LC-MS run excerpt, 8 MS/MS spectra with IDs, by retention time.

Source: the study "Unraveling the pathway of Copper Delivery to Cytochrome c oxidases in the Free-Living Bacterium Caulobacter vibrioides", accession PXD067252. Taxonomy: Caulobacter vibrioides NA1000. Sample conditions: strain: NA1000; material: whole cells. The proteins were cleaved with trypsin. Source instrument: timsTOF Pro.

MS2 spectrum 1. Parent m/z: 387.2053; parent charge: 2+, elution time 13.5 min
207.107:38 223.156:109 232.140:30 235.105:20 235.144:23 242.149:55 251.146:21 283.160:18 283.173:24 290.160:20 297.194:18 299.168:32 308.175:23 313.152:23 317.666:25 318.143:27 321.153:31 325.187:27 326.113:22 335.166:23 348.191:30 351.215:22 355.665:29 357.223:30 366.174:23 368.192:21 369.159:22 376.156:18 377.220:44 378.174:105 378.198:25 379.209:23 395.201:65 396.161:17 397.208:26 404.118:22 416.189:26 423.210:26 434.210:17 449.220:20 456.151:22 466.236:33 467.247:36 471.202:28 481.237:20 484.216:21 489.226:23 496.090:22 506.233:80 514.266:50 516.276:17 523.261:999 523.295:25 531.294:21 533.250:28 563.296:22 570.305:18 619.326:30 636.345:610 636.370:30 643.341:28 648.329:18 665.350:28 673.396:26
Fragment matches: y2 +GR 232.140, y3 +Y 395.201, y4 +A 466.236, y5 +G 523.261, y6 +L 636.345, b2 +HL 251.146, b3 +G 308.175, b4 +A 379.209, y3-17 378.174, y4-17 449.220, y5-17 506.233, y6-17 619.326, b3-18 290.160, a2 223.156, a4 351.215, parent-18^2+ 378.198, internal-AY 235.105, internal-LGA 242.149
Possible sequences:
* HLGAYGR: 99%
Chemical formula: C34H52N12O9 | Calculated mass: 772.3980 Da | Precursor error: -2.5 ppm

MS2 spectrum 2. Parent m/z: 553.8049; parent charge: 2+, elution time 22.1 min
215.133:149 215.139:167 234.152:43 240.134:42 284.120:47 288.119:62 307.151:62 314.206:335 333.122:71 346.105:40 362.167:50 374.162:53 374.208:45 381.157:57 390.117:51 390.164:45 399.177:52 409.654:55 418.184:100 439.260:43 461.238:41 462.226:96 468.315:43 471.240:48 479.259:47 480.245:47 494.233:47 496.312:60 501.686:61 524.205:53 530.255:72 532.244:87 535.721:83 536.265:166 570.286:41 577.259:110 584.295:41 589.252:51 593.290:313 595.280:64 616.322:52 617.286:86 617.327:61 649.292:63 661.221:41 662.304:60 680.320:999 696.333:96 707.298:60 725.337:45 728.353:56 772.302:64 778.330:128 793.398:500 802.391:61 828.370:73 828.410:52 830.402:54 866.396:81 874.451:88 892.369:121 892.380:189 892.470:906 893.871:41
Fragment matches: y6 536.265, y7 +G 593.290, y8 +S 680.320, y9 +L 793.398, y10 +V 892.470, b2 +TI 215.139, b3 +V 314.206, y5-18 461.238, y8-18 662.304, y10-18 874.451, b5-18 496.312
Possible sequences:
* TIVLSGGTSSGK: 90%
Chemical formula: C46H83N13O18 | Calculated mass: 1105.5979 Da | Precursor error: -2.4 ppm

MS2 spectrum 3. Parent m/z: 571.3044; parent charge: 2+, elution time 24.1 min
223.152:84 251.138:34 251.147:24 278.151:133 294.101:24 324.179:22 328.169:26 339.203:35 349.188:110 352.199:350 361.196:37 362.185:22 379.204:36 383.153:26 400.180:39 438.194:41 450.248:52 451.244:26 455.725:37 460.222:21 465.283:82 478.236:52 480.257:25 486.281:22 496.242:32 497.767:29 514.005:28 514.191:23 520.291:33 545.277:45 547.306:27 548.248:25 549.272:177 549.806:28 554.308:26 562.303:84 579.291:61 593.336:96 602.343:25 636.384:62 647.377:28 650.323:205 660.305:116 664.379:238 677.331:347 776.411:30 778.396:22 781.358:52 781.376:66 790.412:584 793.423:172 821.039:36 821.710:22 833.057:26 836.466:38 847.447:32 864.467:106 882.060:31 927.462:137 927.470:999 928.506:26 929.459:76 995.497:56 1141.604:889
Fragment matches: y2 +MK 278.151, y3 +A 349.188, y4 +E 478.236, y5 +A 549.272, y6 +Q 677.331, y7 +L 790.412, y8 +H 927.470, b3 +TLH 352.199, b4 +L 465.283, b5 +Q 593.336, b6 +A 664.379, b7 +E 793.423, b8 +A 864.467, b9 +M 995.497, y4-18 460.222, y6-17 660.305, y8-17^2+ 455.725, b6-17^2+ 324.179, b8-17 847.447, a6 636.384, a8 836.466, parent-18^2+ 562.303, parent 1141.604, internal-QAEA 400.180, internal-HLQA 450.248
Possible sequences:
* TLHLQAEAMK: 99%
Chemical formula: C49H84N14O15S | Calculated mass: 1140.5961 Da | Precursor error: -1.6 ppm

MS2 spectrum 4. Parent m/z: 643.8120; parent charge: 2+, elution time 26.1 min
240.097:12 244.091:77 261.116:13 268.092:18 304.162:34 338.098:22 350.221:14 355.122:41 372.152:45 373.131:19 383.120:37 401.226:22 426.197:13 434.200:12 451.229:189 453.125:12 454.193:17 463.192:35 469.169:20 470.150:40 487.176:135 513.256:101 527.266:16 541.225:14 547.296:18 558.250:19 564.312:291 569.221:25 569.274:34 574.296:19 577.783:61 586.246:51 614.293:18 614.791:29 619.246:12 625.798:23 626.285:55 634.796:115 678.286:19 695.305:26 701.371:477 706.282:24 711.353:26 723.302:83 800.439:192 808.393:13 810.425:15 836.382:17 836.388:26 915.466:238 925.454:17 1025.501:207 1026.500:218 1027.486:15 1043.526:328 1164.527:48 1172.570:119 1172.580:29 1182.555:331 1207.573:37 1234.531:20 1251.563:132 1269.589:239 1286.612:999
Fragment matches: y2 +ER 304.162, y3 +F 451.229, y4 +L 564.312, y5 +H 701.371, y6 +V 800.439, y7 +D 915.466, y8 +Q 1043.526, y9 +E 1172.570, b2 +NE 244.091, b3 +Q 372.152, b4 +D 487.176, b5 +V 586.246, b6 +H 723.302, b7 +L 836.388, y3-17 434.200, y8-18 1025.501, y8-17 1026.500, y8-18^2+ 513.256, y9-18^2+ 577.783, b3-17 355.122, b4-18 469.169, b4-17 470.150, b5-17 569.221, b6-17 706.282, a5 558.250, a6 695.305, a7 808.393, parent-18^2+ 634.796, parent 1286.612
Possible sequences:
* NEQDVHLFER: 99%
Chemical formula: C55H83N17O19 | Calculated mass: 1285.6051 Da | Precursor error: +3.4 ppm

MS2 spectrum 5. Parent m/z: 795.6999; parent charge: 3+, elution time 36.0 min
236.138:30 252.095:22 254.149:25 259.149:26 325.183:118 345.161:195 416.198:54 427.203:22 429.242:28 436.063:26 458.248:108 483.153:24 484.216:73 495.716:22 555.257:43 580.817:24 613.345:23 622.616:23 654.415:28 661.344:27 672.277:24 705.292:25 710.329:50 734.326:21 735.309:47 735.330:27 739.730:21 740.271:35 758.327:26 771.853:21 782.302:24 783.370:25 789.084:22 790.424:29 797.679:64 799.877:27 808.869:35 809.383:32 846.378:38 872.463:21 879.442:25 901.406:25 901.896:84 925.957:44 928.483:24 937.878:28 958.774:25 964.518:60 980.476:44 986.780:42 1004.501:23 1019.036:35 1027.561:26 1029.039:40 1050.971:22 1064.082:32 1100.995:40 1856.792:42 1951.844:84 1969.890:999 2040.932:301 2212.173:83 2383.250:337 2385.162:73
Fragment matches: y3 +PWR 458.248, y5 +HD 710.329, y8 +AQA 980.476, y15^2+ 901.406, y17 +PA 1969.890, y18 +A 2040.932, y19^2+ +C[Carbamidomethyl] 1100.995, y19^3+ 734.326, b3 +LAC[Carbamidomethyl] 345.161, b4 +A 416.198, y4-18 555.257, y13-17^2+ 735.330, internal-PAWE 484.216
Possible sequences:
* LAC[Carbamidomethyl]APAWEASNYAAQAHDPWR: 90%
Chemical formula: C106H149N31O31S | Calculated mass: 2384.0756 Da | Precursor error: +0.9 ppm

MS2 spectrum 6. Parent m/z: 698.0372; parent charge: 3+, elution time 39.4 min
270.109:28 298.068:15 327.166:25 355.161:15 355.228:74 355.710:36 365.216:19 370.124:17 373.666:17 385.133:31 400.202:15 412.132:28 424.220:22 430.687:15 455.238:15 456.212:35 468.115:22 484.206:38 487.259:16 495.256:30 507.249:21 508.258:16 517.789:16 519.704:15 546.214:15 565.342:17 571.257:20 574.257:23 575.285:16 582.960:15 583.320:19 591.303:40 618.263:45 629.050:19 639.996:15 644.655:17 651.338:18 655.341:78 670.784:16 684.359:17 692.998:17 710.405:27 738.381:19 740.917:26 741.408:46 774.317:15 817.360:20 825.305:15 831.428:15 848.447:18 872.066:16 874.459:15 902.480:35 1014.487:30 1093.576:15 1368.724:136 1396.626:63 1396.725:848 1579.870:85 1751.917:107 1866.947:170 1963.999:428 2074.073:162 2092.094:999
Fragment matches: y5 710.405, y5^2+ 355.710, y9^2+ 583.320, y11^2+ +AM 684.359, y13 +VL 1579.870, y15 +GD 1751.917, y16 +D 1866.947, y17 +P 1963.999, y17^3+ 655.341, y8-17^2+ 517.789, parent 2092.094, internal-PDG 270.109, internal-PDGD 385.133, internal-PDGDV 484.206
Possible sequences:
* KPDGDVLAMNVIEEIHRR: 90%
Chemical formula: C89H150N28O28S | Calculated mass: 2091.0895 Da | Precursor error: +0.1 ppm

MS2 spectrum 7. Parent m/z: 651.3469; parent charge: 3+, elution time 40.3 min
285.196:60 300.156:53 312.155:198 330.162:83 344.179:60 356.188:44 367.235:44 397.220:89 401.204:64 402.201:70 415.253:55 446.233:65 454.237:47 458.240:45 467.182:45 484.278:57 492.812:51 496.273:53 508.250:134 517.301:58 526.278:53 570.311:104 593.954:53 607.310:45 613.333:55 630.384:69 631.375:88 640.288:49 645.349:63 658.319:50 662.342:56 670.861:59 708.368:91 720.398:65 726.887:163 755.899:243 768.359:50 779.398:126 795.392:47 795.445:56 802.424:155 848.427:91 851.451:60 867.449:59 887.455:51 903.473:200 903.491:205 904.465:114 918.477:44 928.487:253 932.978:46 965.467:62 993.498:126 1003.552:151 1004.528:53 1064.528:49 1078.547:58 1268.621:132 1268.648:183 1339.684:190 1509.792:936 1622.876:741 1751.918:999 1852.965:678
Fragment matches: y5 517.301, y6 +I 630.384, y8 +GD 802.424, y9 +T 903.473, y11^2+ +HV 570.311, y12 +E 1268.648, y13 +A 1339.684, y14^2+ +I 726.887, y15 +G 1509.792, y16 +L 1622.876, y17 +E 1751.918, y18 +T 1852.965, b3 +VTE 330.162, y17-18^2+ 867.449, y18-17^2+ 918.477, b3-18 312.155, parent-18^3+ 645.349, internal-ELG 300.156, internal-TEL 344.179, internal-TELG 401.204
Possible sequences:
* VTELGIAEHVTGDIAEAVK: 99%
Chemical formula: C85H142N22O30 | Calculated mass: 1951.0262 Da | Precursor error: -3.8 ppm

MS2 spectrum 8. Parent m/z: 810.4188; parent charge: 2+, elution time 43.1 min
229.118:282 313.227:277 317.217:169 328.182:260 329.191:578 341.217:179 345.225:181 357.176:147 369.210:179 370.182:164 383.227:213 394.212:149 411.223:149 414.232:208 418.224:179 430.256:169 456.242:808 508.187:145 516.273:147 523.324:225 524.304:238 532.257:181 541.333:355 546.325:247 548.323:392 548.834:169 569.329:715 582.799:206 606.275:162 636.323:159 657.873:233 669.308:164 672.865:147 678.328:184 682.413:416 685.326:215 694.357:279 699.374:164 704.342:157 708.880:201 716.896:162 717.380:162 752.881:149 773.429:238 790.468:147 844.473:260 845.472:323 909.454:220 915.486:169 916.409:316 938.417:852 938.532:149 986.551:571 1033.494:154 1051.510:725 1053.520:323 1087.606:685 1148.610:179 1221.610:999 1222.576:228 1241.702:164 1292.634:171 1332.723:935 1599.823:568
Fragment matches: y3 +AVR 345.225, y6 +EGY 694.357, y8 +ED 938.417, y9 +L 1051.510, y10^2+ +I 582.799, y11 +G 1221.610, y12 +A 1292.634, b2 +DL 229.118, b3 +V 328.182, b5 +AG 456.242, b6 +I 569.329, b7 +L 682.413, y9-18 1033.494, a6 541.333, internal-LVAG 341.217
Possible sequences:
* DLVAGILEDEGYAVR: 99%
Chemical formula: C71H114N18O25 | Calculated mass: 1618.8203 Da | Precursor error: +1.7 ppm
Further peaks fit a co-eluting peptide: ANTPFTAAADIDLAVK, charge 2, m/z 809.43; its peaks: y3 317.217, y8 844.473, y10 986.551, y11 1087.606